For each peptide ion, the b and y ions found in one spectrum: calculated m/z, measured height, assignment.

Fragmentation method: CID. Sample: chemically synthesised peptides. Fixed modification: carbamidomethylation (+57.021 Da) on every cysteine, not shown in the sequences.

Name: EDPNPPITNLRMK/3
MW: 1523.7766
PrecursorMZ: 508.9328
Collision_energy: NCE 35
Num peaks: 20
147.113 1 y1
245.077 94 b2
274.173 2 y4^2
278.153 4 y2
331.194 6 y5^2
342.130 9 b3
381.718 76 y6^2
438.260 331 y7^2
486.787 109 y8^2
535.313 999 y9^2
547.338 8 y4
592.334 269 y10^2
640.861 917 y11^2
650.278 82 b6
661.381 10 y5
698.374 9 y12^2
762.429 2 y6
763.362 4 b7
875.513 1 y7
1069.619 2 y9

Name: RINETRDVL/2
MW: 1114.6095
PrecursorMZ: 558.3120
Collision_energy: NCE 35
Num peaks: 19
231.170 3 y2
257.143 1 b4^2
270.192 12 b2
302.177 1 y5^2
307.666 2 b5^2
346.197 4 y3
384.235 36 b3
385.717 79 b6^2
443.230 999 b7^2
480.261 8 y8^2
492.765 79 b8^2
513.278 347 b4
603.346 347 y5
614.326 36 b5
732.389 16 y6
770.427 2 b6
846.432 48 y7
959.516 60 y8
984.522 1 b8

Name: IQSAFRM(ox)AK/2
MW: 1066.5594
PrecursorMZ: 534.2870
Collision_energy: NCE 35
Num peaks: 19
218.150 30 y2
242.150 387 b2
261.147 25 y4^2
329.182 87 b3
365.185 45 y3
370.200 18 y6^2
413.716 268 y7^2
425.716 58 b7^2
461.234 176 b8^2
477.745 830 y8^2
521.286 84 y4
547.287 66 b5
668.355 117 y5
703.389 51 b6
739.392 182 y6
826.424 999 y7
850.424 43 b7
921.461 217 b8
954.483 27 y8

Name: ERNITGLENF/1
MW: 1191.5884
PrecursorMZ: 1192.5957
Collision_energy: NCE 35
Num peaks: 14
400.194 38 b3
409.172 8 y3
513.278 39 b4
522.256 4 y4
579.277 47 y5
614.326 30 b5
671.347 34 b6
680.325 48 y6
784.431 112 b7
793.409 16 y7
907.452 7 y8
913.474 681 b8
1027.517 536 b9
1063.553 999 y9

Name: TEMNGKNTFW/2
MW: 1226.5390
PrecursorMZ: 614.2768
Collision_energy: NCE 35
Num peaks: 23
205.097 657 y1
231.098 99 b2
331.152 23 b6^2
348.179 10 y5^2
352.166 106 y2
362.138 42 b3
388.174 67 b7^2
438.698 106 b8^2
453.213 120 y3
476.181 166 b4
499.232 196 y8^2
512.232 920 b9^2
533.202 61 b5
563.753 128 y9^2
567.256 102 y4
661.297 62 b6
695.351 48 y5
752.373 162 y6
775.340 47 b7
866.416 141 y7
876.388 253 b8
997.456 208 y8
1023.456 999 b9

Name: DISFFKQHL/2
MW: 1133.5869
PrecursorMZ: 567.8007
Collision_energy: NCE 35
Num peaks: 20
229.118 113 b2
263.161 5 y4^2
269.161 85 y2
316.150 73 b3
336.695 38 y5^2
397.219 119 y3
410.229 93 y6^2
453.745 999 y7^2
463.219 21 b4
502.253 411 b8^2
510.287 441 y8^2
525.314 172 y4
610.287 39 b5
672.383 400 y5
738.382 22 b6
819.451 192 y6
866.441 156 b7
906.483 470 y7
1003.500 57 b8
1019.567 1 y8

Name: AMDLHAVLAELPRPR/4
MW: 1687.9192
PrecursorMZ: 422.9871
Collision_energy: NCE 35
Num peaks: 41
175.119 47 y1
175.780 4 y4^3
203.085 32 b2
213.475 1 y5^3
256.489 1 y6^3
263.166 2 y4^2
272.172 1 y2
280.168 1 y7^3
284.631 3 b5^2
317.863 12 y8^3
318.112 12 b3
319.708 38 y5^2
320.150 38 b6^2
350.885 1 y9^3
369.684 4 b7^2
384.230 4 y6^2
428.273 1 y3
431.196 1 b4
457.945 69 y12^3
461.744 2 b9^2
473.259 1 b13^3
476.290 29 y8^2
496.288 999 y13^3
505.610 1 b14^3
525.825 13 y9^2
526.266 15 b10^2
561.343 16 y10^2
568.255 3 b5
582.808 1 b11^2
629.873 4 y11^2
631.334 1 b12^2
638.410 1 y5
639.292 1 b6
709.385 1 b13^2
738.360 2 b7
757.911 1 b14^2
767.452 1 y6
809.448 1 y14^2
851.444 1 b8
922.482 1 b9
1051.524 1 b10

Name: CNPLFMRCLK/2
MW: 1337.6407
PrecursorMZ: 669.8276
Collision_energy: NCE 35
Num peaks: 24
260.197 45 y2
275.081 151 b2
354.188 26 y5^2
372.134 65 b3
420.228 53 y3
427.722 51 y6^2
460.217 15 b7^2
484.264 327 y7^2
485.218 814 b4
532.791 999 y8^2
540.233 120 b8^2
576.329 180 y4
589.812 155 y9^2
596.775 82 b9^2
632.286 87 b5
707.369 287 y5
763.327 41 b6
854.438 415 y6
919.428 83 b7
967.522 94 y7
1064.574 763 y8
1079.458 79 b8
1178.617 5 y9
1192.542 226 b9